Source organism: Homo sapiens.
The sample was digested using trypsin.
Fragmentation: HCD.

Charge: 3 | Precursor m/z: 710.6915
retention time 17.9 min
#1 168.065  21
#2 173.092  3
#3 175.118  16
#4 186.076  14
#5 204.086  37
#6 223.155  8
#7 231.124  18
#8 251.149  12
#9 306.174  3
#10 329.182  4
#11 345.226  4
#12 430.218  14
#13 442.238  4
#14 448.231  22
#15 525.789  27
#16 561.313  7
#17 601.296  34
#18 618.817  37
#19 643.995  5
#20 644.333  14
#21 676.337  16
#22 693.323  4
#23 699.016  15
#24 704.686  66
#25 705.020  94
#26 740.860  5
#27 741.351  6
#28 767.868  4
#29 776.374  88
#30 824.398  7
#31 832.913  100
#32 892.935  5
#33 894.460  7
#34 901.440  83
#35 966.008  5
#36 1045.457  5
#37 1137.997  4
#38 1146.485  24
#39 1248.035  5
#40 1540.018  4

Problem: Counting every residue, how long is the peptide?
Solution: The peptide is 18 residues long.

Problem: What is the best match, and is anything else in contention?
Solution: EAKHIAEDADRKYEEVAR
Probability correct: 0.99

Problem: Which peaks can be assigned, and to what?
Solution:
- y14^2, 832.913
- precursor-NH3^3, 705.020
- y13^2, 776.374
- y15^2, 901.440
- precursor-H2O^3, 704.686
- y10^2, 618.817
- y15^3, 601.296
- y8^2, 525.789
- b4-H2O, 448.231
- y11^2, 676.337
- y1, 175.118
- internal-HI, 251.149
- internal-HI-CO, 223.155
- y7, 894.460
- y14-NH3^2, 824.398
- b5-H2O, 561.313
- y16^3, 643.995
- y12^2, 740.860
- y15-NH3^2, 892.935
- y13-NH3^2, 767.868
- y3, 345.226
- b3, 329.182
- a2, 173.092